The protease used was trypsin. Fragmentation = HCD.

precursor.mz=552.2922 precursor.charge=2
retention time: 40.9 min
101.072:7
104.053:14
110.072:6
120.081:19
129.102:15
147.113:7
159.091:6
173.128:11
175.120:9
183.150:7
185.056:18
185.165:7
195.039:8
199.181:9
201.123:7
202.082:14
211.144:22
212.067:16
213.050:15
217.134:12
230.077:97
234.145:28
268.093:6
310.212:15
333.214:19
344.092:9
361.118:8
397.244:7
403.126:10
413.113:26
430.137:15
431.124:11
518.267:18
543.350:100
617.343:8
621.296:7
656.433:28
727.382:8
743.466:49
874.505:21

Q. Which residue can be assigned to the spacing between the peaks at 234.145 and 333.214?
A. The spacing comes out at 99.069. That corresponds to valine (V), residue mass 99.068.

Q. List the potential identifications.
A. DNMSIPLVSK (0.99)

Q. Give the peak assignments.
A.
147.113	y1
234.145	y2
333.214	y3
543.350	y5
656.433	y6
743.466	y7
874.505	y8
230.077	b2
361.118	b3
129.102	y1-H2O
212.067	b2-H2O
213.050	b2-NH3
344.092	b3-NH3
430.137	b4-H2O
431.124	b4-NH3
202.082	a2
173.128	int SI-CO
183.150	int IP-CO
201.123	int SI
211.144	int IP
310.212	int PLV
397.244	int PLVS
104.053	M immonium

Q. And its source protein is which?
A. Unconventional myosin-IXa (MYO9A, B2RTY4), residues 1675 to 1684.

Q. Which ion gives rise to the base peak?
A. m/z 543.350 is y5: the last 5 residues (PLVSK), charge 1+.

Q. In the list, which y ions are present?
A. y1, y2, y3, y5, y6, y7 and y8.

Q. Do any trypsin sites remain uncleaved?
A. Count: 0.